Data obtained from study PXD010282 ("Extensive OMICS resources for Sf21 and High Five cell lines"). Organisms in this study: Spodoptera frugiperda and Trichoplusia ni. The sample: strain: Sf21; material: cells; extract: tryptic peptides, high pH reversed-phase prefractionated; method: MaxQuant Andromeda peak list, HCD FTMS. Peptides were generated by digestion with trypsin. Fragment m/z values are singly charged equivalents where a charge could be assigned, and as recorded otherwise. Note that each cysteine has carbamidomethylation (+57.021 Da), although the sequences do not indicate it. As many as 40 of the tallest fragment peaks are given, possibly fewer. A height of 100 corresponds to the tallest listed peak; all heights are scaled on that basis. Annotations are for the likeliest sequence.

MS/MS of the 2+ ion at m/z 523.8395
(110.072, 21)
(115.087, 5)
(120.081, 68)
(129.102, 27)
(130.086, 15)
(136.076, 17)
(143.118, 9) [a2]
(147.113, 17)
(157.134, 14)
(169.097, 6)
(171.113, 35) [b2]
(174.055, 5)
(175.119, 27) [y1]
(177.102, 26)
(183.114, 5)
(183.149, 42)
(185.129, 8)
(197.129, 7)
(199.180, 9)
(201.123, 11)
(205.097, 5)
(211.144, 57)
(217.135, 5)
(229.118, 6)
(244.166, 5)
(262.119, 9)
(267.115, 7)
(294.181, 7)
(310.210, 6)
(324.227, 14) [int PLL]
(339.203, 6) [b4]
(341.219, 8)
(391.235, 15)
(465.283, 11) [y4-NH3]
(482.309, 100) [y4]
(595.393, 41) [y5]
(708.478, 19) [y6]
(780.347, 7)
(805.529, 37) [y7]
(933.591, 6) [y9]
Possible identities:
* LGAPLLPPLR, 99%
Modified residues: none
Precursor mass error: -0.3 ppm
Matched intensity: 41%
Backbone bonds with an ion: 7 of 9
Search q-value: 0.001
Residues whose order the peaks leave open: P7-L9